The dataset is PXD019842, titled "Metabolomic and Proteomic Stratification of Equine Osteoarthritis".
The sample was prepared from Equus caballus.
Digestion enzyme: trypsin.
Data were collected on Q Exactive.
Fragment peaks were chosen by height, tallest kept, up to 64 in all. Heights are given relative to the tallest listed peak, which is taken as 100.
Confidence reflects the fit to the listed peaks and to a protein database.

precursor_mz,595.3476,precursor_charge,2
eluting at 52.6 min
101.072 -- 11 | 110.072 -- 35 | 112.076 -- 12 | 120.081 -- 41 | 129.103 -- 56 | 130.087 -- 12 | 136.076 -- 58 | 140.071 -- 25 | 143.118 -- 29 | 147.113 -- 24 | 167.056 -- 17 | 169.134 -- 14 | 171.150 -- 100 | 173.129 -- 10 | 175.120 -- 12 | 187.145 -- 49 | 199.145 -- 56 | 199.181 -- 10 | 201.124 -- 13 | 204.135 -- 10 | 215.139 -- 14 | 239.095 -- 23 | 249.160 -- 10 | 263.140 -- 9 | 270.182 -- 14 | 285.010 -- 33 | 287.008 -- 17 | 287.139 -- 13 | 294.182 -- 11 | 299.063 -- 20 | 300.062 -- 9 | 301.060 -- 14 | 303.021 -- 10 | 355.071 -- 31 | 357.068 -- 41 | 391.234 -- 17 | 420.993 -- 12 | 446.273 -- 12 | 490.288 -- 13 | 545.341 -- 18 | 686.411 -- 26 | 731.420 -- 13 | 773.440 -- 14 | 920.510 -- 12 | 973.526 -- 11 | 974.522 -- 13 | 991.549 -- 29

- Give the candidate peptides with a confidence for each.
  VVAFSPVTELK
Conf.: very high, 99%
Close rivals: none

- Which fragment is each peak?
  immonium F at 120.081, y1-H2O+ at 129.103, y1-NH3+ at 130.087, y1+ at 147.113, a2+ at 171.150, b2+ at 199.145, b3+ at 270.182, y4+ at 490.288, y6+ at 686.411, y7+ at 773.440, y8+ at 920.510, y9-NH3+ at 974.522, y9+ at 991.549
Probable second peptide in the scan: TLNQWVTGIR/2 at m/z 594.33, with y1+ at 175.120, b2+ at 215.139, y4+ at 446.273, y5+ at 545.341, y6+ at 731.420, y8+ at 973.526